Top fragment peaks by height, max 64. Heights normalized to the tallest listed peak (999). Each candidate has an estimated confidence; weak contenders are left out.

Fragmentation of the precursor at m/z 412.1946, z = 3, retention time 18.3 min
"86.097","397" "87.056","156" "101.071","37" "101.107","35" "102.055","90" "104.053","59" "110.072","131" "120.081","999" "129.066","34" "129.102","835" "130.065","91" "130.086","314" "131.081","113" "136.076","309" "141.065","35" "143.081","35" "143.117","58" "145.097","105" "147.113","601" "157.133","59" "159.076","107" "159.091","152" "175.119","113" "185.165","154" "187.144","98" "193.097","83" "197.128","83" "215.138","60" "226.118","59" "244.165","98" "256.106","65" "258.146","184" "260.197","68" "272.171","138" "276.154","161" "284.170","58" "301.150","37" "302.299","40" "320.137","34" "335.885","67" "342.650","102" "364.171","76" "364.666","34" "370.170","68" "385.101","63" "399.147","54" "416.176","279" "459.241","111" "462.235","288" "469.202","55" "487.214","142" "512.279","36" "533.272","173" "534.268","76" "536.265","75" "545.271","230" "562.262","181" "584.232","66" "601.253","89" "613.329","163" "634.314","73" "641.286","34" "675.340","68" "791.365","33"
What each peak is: 129.102 [y1-H2O], 147.113 [y1], 130.086 [y1-NH3], 462.235 [y3], 416.176 [b4], 258.146 [y2-H2O], 533.272 [y4], 276.154 [y2], 87.056 [imm. N], 159.091 [imm. W], 487.214 [b5], 342.650 [b7-H2O++], 102.055 [imm. E], 601.253 [b6], 634.314 [y5], 584.232 [b6-NH3], 469.202 [b5-H2O], 399.147 [b4-NH3], 301.150 [b3], 101.107 [a1]
First choice: KGDDANTAWEK
Confidence in the match: 99%
Molecular formula: C52H79N15O20
Theoretical neutral mass: 1233.5626 Da
Bonds covered: 8 of 10
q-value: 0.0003

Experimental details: The digesting enzyme was trypsin.